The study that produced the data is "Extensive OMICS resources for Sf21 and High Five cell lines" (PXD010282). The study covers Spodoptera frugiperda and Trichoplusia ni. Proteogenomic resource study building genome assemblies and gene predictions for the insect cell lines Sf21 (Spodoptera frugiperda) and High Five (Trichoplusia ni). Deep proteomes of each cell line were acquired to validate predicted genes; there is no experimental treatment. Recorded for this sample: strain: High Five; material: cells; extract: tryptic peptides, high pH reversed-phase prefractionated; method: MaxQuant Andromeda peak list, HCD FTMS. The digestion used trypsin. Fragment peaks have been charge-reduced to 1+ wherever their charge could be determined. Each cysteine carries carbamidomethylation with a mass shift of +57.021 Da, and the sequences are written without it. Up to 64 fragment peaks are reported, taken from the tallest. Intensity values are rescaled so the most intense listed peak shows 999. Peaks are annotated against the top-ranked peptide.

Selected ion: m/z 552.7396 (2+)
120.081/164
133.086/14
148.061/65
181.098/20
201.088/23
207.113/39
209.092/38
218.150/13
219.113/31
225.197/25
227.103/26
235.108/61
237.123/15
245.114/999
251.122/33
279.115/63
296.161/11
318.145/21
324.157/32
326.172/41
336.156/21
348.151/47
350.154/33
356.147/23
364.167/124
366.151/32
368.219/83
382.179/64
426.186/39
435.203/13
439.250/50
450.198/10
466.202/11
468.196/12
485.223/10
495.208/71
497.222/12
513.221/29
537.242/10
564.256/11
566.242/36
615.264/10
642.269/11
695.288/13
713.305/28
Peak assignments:
148.06 y1+ +E
245.11 y2+ +P
235.11 b2+ +FS
382.18 b3+ +F
513.22 b4+ +M
227.10 y2-H2O+
356.15 y3-H2O+
364.17 b3-H2O+
495.21 b4-H2O+
642.27 b5-H2O+
713.31 b6-H2O+
207.11 a2+
485.22 a4+
201.09 int. AE
219.11 int. FA
251.12 int. FM-CO
279.12 int. FM
350.15 int. MFA
366.15 int. SFM
426.19 int. FMF
497.22 int. FMFA
120.08 immonium F
Best candidate: FSFMFAEPE (prob. 99%)
Modified residues: none
Calculated monoisotopic mass: 1103.4634 Da
Error: +1.1 ppm
Backbone bonds with an ion: 5 of 8
Observed mass: 1103.465 Da